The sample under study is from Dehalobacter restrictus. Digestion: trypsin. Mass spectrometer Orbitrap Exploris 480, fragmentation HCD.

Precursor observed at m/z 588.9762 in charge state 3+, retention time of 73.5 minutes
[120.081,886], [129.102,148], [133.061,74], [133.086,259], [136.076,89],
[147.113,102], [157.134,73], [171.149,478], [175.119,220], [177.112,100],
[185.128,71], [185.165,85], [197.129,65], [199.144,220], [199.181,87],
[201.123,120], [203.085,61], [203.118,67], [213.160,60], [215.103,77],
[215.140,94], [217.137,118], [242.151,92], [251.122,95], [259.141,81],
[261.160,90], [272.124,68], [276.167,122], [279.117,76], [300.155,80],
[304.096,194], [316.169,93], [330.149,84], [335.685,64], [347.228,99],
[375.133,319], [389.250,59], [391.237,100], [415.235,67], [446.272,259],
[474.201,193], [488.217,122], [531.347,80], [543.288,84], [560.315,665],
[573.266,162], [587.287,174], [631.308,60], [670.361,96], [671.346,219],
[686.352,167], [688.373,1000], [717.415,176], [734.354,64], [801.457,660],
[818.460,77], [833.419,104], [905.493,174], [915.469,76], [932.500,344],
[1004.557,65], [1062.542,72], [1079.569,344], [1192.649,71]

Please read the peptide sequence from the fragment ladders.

Taking the precursor at m/z 588.9762 with its charge of 3+, we get a neutral mass of 1763.907 Da.

Stepping through the y ions from the C-terminus, beginning from water plus a proton (19.018):
y1 175.119: +156.101 = R
y2 276.167: +101.048 = T
y3 389.250: +113.083 = L/I
y4 446.272: +57.022 = G
y5 560.315: +114.043 = N
y6 688.373: +128.058 = Q
y7 801.457: +113.084 = L/I
y8 932.500: +131.043 = M
y9 1079.569: +147.069 = F
y10 1192.649: +113.080 = L/I
From the final y ion to the full peptide (MH+): 572.27 = residues left unassigned

We read the b series from the N-terminus, starting from a proton (1.007):
b2 199.144: +198.137 = perhaps V + V
b? 573.266: +374.122 = residues left unassigned
b? 686.352: +113.086 = L/I
b? 833.419: +147.067 = F

Together the steps give [198.137][374.122]LFMLQNGLTR, with each open stretch written as its mass. Mass does not tell L from I, so L stands for either.

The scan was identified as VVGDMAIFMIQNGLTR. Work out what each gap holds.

198.137 Da is VV, whose residues add up to 198.137.
374.122 Da is GDMA, whose residues add up to 374.126.
The peptide's calculated mass is 1763.906 Da.

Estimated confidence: near certain, 99%
What each peak is:
688.373,y6
120.081,immonium F
560.315,y5
801.457,y7
171.149,a2
1079.569,y9
932.500,y8
375.133,internal GDMA
446.272,y4
175.119,y1
199.144,b2
671.346,y6-NH3
304.096,internal GDM
686.352,b7
573.266,b6
276.167,y2
833.419,b8
670.361,y6-H2O
251.122,internal FM-CO
215.140,internal LT
316.169,internal MAI
242.151,internal IQ
261.160,internal IF
543.288,y5-NH3
259.141,y2-NH3
279.117,internal FM
915.469,y8-NH3
157.134,internal AI-CO
1062.542,y9-NH3
185.128,internal AI
1192.649,y10
272.124,internal VGD
197.129,internal LT-H2O
335.685,y6-H2O 2+
203.085,internal MA
389.250,y3